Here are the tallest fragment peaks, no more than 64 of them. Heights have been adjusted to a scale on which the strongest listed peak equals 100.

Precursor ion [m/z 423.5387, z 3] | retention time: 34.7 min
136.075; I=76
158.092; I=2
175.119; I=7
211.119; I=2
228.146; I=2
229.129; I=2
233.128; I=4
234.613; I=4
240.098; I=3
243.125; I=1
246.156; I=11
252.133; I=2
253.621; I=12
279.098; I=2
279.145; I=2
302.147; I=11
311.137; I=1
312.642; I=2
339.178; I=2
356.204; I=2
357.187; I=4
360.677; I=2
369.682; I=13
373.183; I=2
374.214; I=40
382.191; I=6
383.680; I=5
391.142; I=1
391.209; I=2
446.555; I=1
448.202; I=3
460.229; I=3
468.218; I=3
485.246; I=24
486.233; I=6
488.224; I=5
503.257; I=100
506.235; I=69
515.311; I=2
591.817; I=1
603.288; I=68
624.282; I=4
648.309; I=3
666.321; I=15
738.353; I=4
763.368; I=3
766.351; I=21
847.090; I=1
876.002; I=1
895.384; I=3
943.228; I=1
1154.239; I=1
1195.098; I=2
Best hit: ARYDPYEQAR
Confidence: high, 99%
Lower-ranked matches: nothing close
Molecular formula: C55H81N17O18
Calculated monoisotopic mass: 1267.5945 Da
Intensity explained: 90%
Taxon: Schizosaccharomyces pombe
Peak annotations: 175.119 (y1); 246.156 (y2); 374.214 (y3); 503.257 (y4); 252.133 (y4^2); 666.321 (y5); 763.368 (y6); 382.191 (y6^2); 228.146 (b2); 391.209 (b3); 506.235 (b4); 253.621 (b4^2); 603.288 (b5); 302.147 (b5^2); 766.351 (b6); 383.680 (b6^2); 448.202 (b7^2); 158.092 (y1-17); 229.129 (y2-17); 356.204 (y3-18); 357.187 (y3-17); 485.246 (y4-18); 486.233 (y4-17); 243.125 (y4-18^2); 648.309 (y5-18); 373.183 (y6-18^2); 211.119 (b2-17); 488.224 (b4-18); 738.353 (a6); 279.098 (internal YD); 136.075 (Y immonium)

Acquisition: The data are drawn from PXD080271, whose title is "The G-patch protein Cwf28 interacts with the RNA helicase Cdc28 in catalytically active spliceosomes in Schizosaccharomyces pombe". The biological source of the sample is Schizosaccharomyces pombe. Conditions of this sample: strain: h- cwf28-TAP::KanMX4; genotype: Cwf28 C-terminally TAP-tagged; material: tandem affinity purification eluate from cells; treatment: bait: Cwf28-TAP; medium: YE + 5S, 32 °C; extract: tandem affinity purification, tryptic digest. The protease used was trypsin. Spectra were recorded on LTQ Orbitrap Elite using HCD fragmentation.